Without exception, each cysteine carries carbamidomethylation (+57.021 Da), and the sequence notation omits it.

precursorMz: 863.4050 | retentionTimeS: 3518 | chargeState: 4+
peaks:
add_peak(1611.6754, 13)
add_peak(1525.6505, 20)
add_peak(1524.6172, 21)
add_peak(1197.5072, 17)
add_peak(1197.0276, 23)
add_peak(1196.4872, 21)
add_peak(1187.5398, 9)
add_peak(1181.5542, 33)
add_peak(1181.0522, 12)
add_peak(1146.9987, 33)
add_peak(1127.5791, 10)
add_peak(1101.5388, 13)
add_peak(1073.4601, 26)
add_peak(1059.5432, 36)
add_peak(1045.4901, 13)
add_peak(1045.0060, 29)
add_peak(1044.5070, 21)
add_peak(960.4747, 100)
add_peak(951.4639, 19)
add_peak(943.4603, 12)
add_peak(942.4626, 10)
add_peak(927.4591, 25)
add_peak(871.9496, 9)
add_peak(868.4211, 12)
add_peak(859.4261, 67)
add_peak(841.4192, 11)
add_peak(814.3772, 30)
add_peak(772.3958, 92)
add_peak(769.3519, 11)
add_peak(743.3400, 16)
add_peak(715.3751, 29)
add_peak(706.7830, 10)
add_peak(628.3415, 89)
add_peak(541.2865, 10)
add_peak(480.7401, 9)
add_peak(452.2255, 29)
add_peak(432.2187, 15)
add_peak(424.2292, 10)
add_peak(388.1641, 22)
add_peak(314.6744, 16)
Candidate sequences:
- SNLHPAGCEDDQSLSK(+114.04)YEFVVTSGSPVAADR | 90%
Modifications: a diglycine remnant of ubiquitin on K16 | Chemical formula: C145H224N42O54S | Protein's organism: Mus musculus | Measured neutral mass: 3449.591 Da | Stretches of unproven order: S1-H4, P5-S15, K16-E18, P26-V27, A28-R31
Interpreted peaks: y_6++ at 314.67 | a_4 at 424.23 | y_4 at 432.22 | b_4 at 452.23 | y_10++ at 480.74 | y_6 at 628.34 | y_7 at 715.38 | y_8 at 772.40 | y_9-H2O at 841.42 | y_9 at 859.43 | y_10-H2O at 942.46 | y_10 at 960.47 | y_11 at 1059.54 | b_18++ at 1073.46 | b_19++ at 1147.00 | b_15 at 1611.68

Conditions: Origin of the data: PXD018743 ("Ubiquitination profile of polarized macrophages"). Species: Mus musculus. Conditions of this sample: material: macrophages; treatment: vehicle (PBS); extract: K-ε-GG ubiquitin remnant peptide enrichment. Enzyme: trypsin. For these measurements the instrument was Q Exactive and fragmentation was done by HCD.